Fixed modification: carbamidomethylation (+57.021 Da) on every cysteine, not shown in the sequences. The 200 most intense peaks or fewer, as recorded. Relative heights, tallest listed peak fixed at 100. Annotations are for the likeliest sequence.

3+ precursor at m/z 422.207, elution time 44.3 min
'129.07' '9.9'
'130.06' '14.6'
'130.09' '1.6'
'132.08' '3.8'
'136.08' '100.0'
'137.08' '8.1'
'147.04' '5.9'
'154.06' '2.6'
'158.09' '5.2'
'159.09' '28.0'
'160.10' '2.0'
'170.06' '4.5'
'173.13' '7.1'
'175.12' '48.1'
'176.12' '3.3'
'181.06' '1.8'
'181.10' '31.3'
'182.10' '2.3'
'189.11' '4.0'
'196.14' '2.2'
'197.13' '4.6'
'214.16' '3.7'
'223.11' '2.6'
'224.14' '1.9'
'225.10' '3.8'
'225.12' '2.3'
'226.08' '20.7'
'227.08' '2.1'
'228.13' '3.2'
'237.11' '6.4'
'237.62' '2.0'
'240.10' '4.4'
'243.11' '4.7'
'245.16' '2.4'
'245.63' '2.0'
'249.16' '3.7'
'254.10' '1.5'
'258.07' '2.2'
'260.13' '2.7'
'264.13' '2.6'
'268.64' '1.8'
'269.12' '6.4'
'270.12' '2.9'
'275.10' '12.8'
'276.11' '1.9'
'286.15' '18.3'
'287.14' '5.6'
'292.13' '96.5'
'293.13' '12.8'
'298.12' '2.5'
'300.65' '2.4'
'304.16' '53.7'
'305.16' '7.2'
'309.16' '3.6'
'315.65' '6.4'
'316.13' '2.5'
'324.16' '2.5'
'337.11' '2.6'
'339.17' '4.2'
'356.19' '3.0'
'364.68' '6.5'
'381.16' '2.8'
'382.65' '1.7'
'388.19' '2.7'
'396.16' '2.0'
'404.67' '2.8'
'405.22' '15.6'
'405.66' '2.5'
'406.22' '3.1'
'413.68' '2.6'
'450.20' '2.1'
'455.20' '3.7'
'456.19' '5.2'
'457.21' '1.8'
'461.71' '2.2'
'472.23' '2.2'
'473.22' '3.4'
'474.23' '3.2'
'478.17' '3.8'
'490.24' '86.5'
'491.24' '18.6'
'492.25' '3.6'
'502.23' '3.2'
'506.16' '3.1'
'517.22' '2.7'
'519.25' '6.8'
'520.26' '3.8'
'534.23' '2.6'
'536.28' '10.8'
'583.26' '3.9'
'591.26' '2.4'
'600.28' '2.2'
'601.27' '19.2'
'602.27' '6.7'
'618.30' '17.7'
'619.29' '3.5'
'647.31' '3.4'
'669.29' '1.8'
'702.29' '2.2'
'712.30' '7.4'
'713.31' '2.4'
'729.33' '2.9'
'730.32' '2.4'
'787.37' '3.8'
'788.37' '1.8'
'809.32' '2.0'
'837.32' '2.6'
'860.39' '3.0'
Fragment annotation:
175.12  y1
304.16  y2
490.24  y3
245.63  y3^2
618.30  y4
860.39  y6
292.13  b2
405.22  b3
519.25  b4
647.31  b5
158.09  y1-NH3
286.15  y2-H2O
287.14  y2-NH3
472.23  y3-H2O
473.22  y3-NH3
237.11  y3-NH3^2
600.28  y4-H2O
601.27  y4-NH3
300.65  y4-H2O^2
729.33  y5-NH3
364.68  y5-H2O^2
275.10  b2-NH3
388.19  b3-NH3
502.23  b4-NH3
264.13  a2
228.13  int IN
243.11  int NQ
298.12  int WE-H2O
316.13  int WE
356.19  int QIN
136.08  imm(Y)
159.09  imm(W)
137.08  imm(Y)+i
160.10  imm(W)+i
176.12  y1+i
276.11  b2-NH3+i
293.13  b2+i
305.16  y2+i
406.22  b3+i
491.24  y3+i
492.25  y3+2i
520.26  b4+i
602.27  y4-NH3+i
Candidates:
* YQINQQWER (99%)
Modified residues: none
Calculated mass: 1263.5996 Da
Explained intensity: 70%
Bond coverage: 7 of 8
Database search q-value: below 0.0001
From protein: Fibronectin (FN1, P02751)
Protein positions: 59-67
Neutral mass: 1263.599 Da
Residues the ladder does not order: Y1-Q2

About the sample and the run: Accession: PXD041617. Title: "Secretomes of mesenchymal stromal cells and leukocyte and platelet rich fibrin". Material from Homo sapiens was analysed. Cleavage enzyme: trypsin. Acquisition details: instrument LTQ Orbitrap Elite, fragmentation HCD.